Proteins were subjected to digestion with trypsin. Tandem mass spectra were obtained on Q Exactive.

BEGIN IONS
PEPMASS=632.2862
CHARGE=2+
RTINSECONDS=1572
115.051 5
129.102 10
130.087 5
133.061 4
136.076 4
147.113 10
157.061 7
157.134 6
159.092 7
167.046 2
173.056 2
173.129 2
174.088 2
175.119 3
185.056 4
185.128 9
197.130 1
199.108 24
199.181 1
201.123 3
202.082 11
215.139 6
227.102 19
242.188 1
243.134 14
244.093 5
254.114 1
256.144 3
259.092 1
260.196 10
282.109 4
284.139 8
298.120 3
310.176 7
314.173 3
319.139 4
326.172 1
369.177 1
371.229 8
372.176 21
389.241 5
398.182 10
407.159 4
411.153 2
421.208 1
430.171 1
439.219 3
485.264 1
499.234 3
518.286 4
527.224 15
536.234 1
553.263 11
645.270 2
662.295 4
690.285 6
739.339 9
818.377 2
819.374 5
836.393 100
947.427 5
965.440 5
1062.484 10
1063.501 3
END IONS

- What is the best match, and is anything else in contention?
  SNPEPWNEYK, probability 0.99

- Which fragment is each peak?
  836.39 [y6+] | 199.11 [internal-PE-CO] | 227.10 [internal-PE] | 527.22 [internal-EPWN] | 553.26 [y4+] | 202.08 [b2+] | 1062.48 [y8+] | 129.10 [y1-H2O+] | 398.18 [internal-PWN] | 147.11 [y1+] | 739.34 [y5+] | 284.14 [internal-PW] | 310.18 [y2+] | 159.09 [Imm-W] | 690.29 [internal-PWNEY] | 819.37 [y6-NH3+] | 947.43 [y7-H2O+] | 244.09 [internal-NE] | 130.09 [y1-NH3+] | 965.44 [y7+] | 185.06 [b2-NH3+] | 136.08 [Imm-Y] | 282.11 [b3-NH3+] | 407.16 [internal-NEY] | 256.14 [internal-PW-CO] | 439.22 [y3+] | 174.09 [a2+] | 411.15 [b4-NH3+] | 818.38 [y6-H2O+] | 536.23 [y4-NH3+] | 421.21 [y3-H2O+] | 430.17 [internal-WNE]

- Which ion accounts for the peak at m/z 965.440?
  m/z 965.440 is due to y7+, that is, the last 7 residues (EPWNEYK), charge 1+.